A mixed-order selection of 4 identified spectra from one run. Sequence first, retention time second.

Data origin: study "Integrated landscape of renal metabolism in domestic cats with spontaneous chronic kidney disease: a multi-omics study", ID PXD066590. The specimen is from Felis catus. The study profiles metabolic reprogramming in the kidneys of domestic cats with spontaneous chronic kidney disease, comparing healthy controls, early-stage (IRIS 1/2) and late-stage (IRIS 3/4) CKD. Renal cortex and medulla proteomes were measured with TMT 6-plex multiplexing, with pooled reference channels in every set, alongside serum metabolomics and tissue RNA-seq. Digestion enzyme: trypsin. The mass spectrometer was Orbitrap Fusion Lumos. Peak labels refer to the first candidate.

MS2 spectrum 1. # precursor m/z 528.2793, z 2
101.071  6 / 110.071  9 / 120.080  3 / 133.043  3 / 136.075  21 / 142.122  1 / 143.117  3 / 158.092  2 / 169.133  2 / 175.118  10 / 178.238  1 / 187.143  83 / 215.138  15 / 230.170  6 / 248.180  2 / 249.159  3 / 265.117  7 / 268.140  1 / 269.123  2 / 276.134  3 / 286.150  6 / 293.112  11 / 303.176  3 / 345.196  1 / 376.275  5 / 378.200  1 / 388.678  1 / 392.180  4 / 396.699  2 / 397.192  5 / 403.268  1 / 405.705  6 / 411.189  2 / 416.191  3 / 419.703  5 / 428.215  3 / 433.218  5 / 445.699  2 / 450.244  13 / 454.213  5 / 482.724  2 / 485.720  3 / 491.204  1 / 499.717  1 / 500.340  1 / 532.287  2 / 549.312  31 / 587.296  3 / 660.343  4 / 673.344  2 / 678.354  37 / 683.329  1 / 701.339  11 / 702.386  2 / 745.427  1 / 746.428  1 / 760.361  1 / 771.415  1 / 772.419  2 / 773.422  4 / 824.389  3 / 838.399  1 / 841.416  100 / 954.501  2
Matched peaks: y1 175.118, y2 303.176, y3 450.244, y4 549.312, y5 678.354, y6 841.416, y7 954.501, b2 215.138, b3 378.200, y1-NH3 158.092, y2-NH3 286.150, y3-NH3 433.218, y4-NH3 532.287, y5-H2O 660.343, y6-NH3 824.389, a2 187.143, int. YE-CO 265.117, int. FQ 276.134, int. YE 293.112, int. YEV 392.180, immonium Q 101.071, immonium F 120.080, immonium Y 136.075
Proposed sequence: TLYEVFQR, 99%
Retention time: 60.7 min

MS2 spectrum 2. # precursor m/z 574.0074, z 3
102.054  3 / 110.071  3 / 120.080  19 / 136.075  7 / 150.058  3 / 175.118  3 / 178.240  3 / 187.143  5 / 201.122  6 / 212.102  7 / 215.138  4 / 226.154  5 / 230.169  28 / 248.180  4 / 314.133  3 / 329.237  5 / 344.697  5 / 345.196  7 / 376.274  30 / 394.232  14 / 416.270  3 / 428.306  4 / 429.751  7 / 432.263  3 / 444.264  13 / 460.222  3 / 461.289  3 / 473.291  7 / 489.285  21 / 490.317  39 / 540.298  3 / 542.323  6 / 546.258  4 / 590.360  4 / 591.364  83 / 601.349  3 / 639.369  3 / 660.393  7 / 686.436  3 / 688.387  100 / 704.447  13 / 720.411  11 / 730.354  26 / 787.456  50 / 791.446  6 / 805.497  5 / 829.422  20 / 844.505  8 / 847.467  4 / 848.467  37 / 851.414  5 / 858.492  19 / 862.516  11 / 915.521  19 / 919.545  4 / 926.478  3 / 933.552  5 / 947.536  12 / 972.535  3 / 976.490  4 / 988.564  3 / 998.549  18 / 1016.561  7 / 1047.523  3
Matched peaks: y1 376.274, y2 490.317, y3 591.364, y4 704.447, y5 805.497, y6 862.516, y7 933.552, b1 345.196, b2 444.264, b4 688.387, b5 787.456, b6 858.492, b7 915.521, b8 1016.561, y2-NH3 473.291, y4-H2O 686.436, y6-H2O 844.505, b8-H2O 998.549, a2 416.270, a4 660.393, a8 988.564, int. TL-CO 187.143, int. TL 215.138, whole tag 230.169
Proposed sequence: (tmt)-DVMIVAGTLTNK(tmt), 99%
Retention time: 124.9 min

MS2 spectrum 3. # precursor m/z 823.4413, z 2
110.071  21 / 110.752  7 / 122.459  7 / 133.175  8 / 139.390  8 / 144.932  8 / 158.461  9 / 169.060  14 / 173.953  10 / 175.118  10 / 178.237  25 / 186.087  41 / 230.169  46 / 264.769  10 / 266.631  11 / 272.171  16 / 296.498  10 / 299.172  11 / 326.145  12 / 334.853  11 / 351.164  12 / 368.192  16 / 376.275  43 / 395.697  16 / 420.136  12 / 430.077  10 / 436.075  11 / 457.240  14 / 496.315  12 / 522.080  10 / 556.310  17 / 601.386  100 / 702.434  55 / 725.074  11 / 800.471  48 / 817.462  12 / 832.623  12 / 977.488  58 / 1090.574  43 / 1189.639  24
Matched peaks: y1 376.275, y3 601.386, y4 702.434, y5 817.462, y6 977.488, y7 1090.574, y8 1189.639, b2 186.087, b3 299.172, b5 457.240, b6 556.310, b2-NH3 169.060, b4-H2O 368.192, whole tag 230.169
Proposed sequence: ANISAVIC(cam)DTPQK(tmt), 99%
Retention time: 63.9 min

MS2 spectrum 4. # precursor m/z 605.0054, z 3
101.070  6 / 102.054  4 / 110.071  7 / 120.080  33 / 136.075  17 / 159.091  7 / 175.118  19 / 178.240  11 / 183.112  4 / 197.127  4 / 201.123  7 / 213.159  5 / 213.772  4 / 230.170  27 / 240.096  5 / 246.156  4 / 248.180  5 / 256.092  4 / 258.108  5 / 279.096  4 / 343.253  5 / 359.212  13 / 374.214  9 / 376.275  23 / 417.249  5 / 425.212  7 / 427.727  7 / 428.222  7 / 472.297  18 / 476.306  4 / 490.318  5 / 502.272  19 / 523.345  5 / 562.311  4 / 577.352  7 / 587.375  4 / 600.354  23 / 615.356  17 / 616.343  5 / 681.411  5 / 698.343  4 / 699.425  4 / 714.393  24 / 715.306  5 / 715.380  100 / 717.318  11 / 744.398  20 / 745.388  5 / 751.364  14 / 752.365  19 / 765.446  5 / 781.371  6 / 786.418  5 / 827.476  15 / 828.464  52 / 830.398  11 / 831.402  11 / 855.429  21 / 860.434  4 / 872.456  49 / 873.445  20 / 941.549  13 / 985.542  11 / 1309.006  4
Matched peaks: y1 175.118, y2 246.156, y3 374.214, y4 502.272, y5 615.356, y6 744.398, y7 872.456, y8 985.542, b1 359.212, b2 472.297, b3 600.354, b4 715.380, b5 828.464, b6 941.549, y7-NH3 855.429, y7-H2O^2+ 427.727, y7-NH3^2+ 428.222, int. QE-H2O 240.096, int. QE 258.108, immonium Q 101.070, immonium E 102.054, whole tag 230.170
Proposed sequence: (tmt)-ELQN(deam)LIQELQQAR, 98%
Retention time: 152.3 min